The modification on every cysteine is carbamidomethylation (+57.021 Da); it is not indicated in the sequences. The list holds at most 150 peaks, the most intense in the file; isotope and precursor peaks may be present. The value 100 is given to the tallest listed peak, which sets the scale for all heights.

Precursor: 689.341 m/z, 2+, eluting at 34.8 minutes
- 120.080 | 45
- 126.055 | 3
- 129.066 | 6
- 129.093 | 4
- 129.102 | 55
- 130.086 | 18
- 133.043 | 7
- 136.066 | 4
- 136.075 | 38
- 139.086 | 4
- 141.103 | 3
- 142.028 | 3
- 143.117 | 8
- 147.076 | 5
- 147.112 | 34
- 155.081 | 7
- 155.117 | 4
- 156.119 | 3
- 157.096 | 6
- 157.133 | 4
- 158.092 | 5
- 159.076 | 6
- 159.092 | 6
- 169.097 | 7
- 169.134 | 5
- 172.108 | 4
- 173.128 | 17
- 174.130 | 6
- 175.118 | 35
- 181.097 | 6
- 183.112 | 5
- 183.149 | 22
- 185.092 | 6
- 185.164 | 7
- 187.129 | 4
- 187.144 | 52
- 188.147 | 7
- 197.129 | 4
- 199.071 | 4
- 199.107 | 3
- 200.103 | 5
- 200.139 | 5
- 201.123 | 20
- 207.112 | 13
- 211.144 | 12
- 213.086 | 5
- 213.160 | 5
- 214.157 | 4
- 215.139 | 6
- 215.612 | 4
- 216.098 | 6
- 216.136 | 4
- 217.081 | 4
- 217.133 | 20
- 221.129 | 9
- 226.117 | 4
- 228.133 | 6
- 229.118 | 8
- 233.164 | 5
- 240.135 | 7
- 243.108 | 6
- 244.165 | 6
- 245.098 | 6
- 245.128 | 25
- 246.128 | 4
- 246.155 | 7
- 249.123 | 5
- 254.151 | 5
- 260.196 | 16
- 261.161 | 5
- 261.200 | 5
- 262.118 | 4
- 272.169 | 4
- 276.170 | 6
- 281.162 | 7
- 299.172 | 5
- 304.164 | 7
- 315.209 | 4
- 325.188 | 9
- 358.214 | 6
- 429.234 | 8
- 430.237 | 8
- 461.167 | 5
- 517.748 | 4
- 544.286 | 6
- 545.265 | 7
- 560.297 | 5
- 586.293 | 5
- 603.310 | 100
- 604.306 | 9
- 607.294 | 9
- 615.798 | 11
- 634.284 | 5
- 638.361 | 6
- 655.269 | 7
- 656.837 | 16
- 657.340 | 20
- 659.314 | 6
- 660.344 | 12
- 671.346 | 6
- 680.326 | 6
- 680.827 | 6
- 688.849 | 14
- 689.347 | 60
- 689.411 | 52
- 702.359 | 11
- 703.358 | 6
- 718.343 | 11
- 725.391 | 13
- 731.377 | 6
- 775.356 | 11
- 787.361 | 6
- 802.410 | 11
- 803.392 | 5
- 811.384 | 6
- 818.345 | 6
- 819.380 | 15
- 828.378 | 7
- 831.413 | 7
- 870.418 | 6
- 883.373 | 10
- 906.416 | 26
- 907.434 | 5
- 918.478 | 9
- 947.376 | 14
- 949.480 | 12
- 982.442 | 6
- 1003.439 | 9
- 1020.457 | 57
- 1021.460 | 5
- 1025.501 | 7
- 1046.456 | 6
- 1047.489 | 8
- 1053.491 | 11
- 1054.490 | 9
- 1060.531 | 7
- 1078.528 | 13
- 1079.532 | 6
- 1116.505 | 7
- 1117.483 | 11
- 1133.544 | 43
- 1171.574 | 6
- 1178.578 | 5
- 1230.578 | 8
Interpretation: FPLNSTDPTTER
Assignment confidence: 90%
Alternatives: nothing close
Elemental formula: C59H92N16O22; Calculated monoisotopic mass: 1376.6572 Da; Explained intensity: 31%; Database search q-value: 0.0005; Measured neutral mass: 1376.667 Da; Order not shown by the fragments: P8-T10
Peak labels:
175.118,y1
304.164,y2
603.310,y5
718.343,y6
819.380,y7
906.416,y8
1020.457,y9
1133.544,y10
1230.578,y11
615.798,y11++
245.128,b2
358.214,b3
660.344,b6
775.356,b7
158.092,y1-NH3
586.293,y5-NH3
1003.439,y9-NH3
1116.505,y10-NH3
607.294,y11-NH3++
217.133,a2
680.326,precursor-H2O++
680.827,precursor-NH3++
325.188,PLN internal
120.080,imm(F)
1021.460,y9 iso1

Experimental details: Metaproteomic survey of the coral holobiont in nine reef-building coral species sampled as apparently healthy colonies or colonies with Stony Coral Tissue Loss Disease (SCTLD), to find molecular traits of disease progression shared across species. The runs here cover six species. The proteins had been digested by trypsin. Tandem mass spectra were obtained on Orbitrap Fusion Lumos.